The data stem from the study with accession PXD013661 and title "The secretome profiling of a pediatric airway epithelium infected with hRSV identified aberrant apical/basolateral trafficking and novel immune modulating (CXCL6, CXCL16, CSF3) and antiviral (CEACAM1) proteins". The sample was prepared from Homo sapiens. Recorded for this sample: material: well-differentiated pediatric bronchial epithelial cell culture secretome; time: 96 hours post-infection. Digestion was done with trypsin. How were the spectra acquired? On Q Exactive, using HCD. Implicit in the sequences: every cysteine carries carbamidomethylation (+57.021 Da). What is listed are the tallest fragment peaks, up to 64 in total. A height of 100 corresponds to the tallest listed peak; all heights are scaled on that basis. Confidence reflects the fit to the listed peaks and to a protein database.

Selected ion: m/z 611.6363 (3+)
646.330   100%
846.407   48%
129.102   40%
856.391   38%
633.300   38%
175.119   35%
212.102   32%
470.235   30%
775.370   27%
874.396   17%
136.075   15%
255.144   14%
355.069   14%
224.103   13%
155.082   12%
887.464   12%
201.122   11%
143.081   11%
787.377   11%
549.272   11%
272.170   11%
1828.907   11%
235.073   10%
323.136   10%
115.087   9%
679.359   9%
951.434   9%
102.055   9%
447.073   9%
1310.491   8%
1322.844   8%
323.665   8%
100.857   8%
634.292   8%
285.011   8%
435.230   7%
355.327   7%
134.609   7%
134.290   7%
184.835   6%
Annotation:
175.12 → y1 +R
272.17 → y2 +P
435.23 → y3 +Y
549.27 → y4 +N
646.33 → y5 +P
323.67 → y5^2+
775.37 → y6 +E
846.41 → y7 +A
470.24 → b4
633.30 → b5 +Y
787.38 → b7 +PG
874.40 → b8 +S
255.14 → y2-NH3
856.39 → b8-H2O
634.29 → b12-NH3^2+
155.08 → int(PG)
201.12 → int(SL)
212.10 → int(PN)
102.06 → immonium E
136.08 → immonium Y
Likeliest peptide: TRPDYPGSLAEPNYPR - 99%
PTMs: none
Formula: C81H121N23O26
Monoisotopic mass: 1831.8853 Da
Mass error: +1.0 ppm
Backbone bonds with an ion: 11 of 15
Organism: Homo sapiens
Precursor neutral mass: 1831.887 Da
Stretches of unproven order: T1-D4, P6-G7